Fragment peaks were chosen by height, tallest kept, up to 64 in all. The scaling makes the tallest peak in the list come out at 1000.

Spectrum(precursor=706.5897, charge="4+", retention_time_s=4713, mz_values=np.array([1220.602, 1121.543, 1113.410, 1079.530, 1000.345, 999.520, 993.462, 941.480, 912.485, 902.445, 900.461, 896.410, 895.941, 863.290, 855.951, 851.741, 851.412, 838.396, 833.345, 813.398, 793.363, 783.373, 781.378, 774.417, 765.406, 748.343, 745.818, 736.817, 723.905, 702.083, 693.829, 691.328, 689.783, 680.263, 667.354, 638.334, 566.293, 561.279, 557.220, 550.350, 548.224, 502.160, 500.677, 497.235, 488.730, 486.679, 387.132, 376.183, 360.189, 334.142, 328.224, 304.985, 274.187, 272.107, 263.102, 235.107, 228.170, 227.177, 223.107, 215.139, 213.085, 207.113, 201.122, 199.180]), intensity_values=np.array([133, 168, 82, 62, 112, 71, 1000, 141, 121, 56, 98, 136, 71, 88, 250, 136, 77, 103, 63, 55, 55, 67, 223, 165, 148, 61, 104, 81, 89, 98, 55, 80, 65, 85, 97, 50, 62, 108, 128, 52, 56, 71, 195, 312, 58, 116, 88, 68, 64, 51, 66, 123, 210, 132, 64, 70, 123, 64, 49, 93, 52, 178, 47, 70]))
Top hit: C[Pyro-carbamidomethyl]KDDEMTHLYTLIVKPDNTYEVR (confidence 75%)
Neutral mass: 2822.330 Da
Fragment matches: internal LI-CO = 199.180 | internal PD = 213.085 | internal TL = 215.139 | internal LI = 227.177 | internal VK = 228.170 | b2 = 272.107 | y2 = 274.187 | internal TLI = 328.224 | b3 = 387.132 | y8++ = 497.235 | b8++ = 500.677 | b4 = 502.160 | b9++ = 557.220 | y9++ = 561.279 | y4 = 566.293 | y11++ = 667.354 | b11-H2O++ = 680.263 | precursor-H2O++++ = 702.083 | y12++ = 723.905 | b12-H2O++ = 736.817 | b12++ = 745.818 | y13++ = 774.417 | y6 = 781.378 | b13-H2O++ = 793.363 | y21+++ = 851.412 | y21+++ isotope = 851.741 | y14++ = 855.951 | b7 = 863.290 | y7 = 896.410 | y15++ = 912.485 | y8 = 993.462 | b8 = 1000.345 | y9 = 1121.543

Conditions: Digest: trypsin. Fragmentation by HCD; spectra measured on Q Exactive HF-X.